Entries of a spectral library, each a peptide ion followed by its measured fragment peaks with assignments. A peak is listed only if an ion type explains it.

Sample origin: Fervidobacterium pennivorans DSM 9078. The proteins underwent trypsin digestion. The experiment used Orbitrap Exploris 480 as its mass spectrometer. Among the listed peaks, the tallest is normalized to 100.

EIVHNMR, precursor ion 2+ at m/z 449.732
215.139 -- 100 "a2"
279.134 -- 86 "y4^2"
557.261 -- 85 "y4"
656.329 -- 75 "y5"
420.202 -- 48 "y3"
175.119 -- 34 "y1"
328.668 -- 29 "y5^2"
243.134 -- 26 "b2"
440.726 -- 20 "prec-18^2"
237.134 -- 12 "internal VH"
225.123 -- 11 "b2-18"
306.159 -- 9 "y2"
540.235 -- 8 "y4-17"
158.092 -- 8 "y1-17"
403.175 -- 8 "y3-17"
Match confidence: near certain, 99%

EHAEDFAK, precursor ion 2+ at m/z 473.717
129.102 -- 100 "y1-18"
147.113 -- 19 "y1"
249.098 -- 12 "b2-18"
130.086 -- 10 "y1-17"
680.324 -- 9 "y6"
267.109 -- 8 "b2"
564.203 -- 6 "b5-18"
409.195 -- 5 "y7^2"
464.711 -- 5 "prec-18^2"
365.221 -- 4 "y3"
120.081 -- 3 "Imm-F"
218.151 -- 3 "y2"
320.136 -- 3 "b3-18"
Match confidence: near certain, 99%

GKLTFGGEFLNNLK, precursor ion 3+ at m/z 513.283
120.081 -- 100 "Imm-F"
129.102 -- 48 "y1-18"
488.282 -- 24 "y4"
601.366 -- 24 "y5"
186.123 -- 18 "b2"
748.434 -- 16 "y6"
147.113 -- 13 "y1"
790.407 -- 9 "b8"
342.177 -- 7 "internal LNN"
130.086 -- 7 "y1-17"
229.093 -- 7 "internal NN"
471.255 -- 6 "y4-17"
400.258 -- 6 "b4"
228.134 -- 5 "internal LN"
374.242 -- 5 "y3"
187.070 -- 5 "internal GE"
661.368 -- 5 "b7"
Match confidence: near certain, 99%